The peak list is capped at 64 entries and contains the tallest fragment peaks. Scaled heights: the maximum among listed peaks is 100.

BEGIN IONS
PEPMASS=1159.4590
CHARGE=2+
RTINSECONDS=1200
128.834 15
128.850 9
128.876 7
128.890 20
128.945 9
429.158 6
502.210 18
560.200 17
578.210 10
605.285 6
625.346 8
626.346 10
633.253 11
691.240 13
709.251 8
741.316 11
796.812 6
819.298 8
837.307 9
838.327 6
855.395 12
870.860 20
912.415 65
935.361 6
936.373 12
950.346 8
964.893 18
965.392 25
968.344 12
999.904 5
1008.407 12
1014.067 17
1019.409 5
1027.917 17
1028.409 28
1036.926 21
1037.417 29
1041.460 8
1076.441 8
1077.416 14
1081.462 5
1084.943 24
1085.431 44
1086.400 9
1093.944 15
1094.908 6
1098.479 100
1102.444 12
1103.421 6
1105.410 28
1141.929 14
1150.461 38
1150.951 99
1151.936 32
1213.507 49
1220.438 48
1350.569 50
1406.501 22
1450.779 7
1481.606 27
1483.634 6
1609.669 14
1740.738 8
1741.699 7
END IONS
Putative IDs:
1. GGMGSGMMQMHDGEGPH[Oxidation]RGQNM - 60%
2. GGMGSGMMQMHDGEGP[Oxidation]HRGQNM - 25%
3. GGMGSGMMQMHDGEGPHRGQNM[Oxidation] - 15%
The site of the modification is ambiguous.
Source protein: Zinc resistance-associated protein homolog (DVU_3384, Q725P0)
Identified fragments, assuming the first:
b6-H2O	429.158
b7-H2O	560.200
b7	578.210
y5	605.285
b8-H2O	691.240
b8	709.251
y13²⁺	741.316
b9-H2O	819.298
b9	837.307
y7	855.395
y15²⁺	870.860
y8	912.415
b18²⁺	935.361
y16²⁺	936.373
b10-H2O	950.346
y17²⁺	964.893
y17²⁺ M+1	965.392
b10	968.344
y18-NH3²⁺	999.904
y18²⁺	1008.407
b20-NH3²⁺	1019.409
b20²⁺	1027.917
y19-NH3²⁺	1028.409
y19²⁺	1036.926
y9	1041.460
a11	1077.416
y10-NH3	1081.462
b21²⁺	1084.943
y10	1098.479
y20²⁺	1102.444
b11	1105.410
precursor-H2O²⁺	1150.461
precursor-NH3²⁺	1150.951
y11	1213.507
b12	1220.438
y12	1350.569
b14	1406.501
y13	1481.606
y14	1609.669

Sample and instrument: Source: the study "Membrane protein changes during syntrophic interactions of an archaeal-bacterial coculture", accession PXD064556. Organisms in this study: Nitratidesulfovibrio vulgaris str. Hildenborough and Methanococcus maripaludis S2. Conditions of this sample: material: whole cells; medium: CCMA medium, anaerobic, 37 °C; time: stationary phase. The enzyme used for digestion was trypsin. The measurements used Orbitrap Exploris 480 as the mass spectrometer and HCD for fragmentation.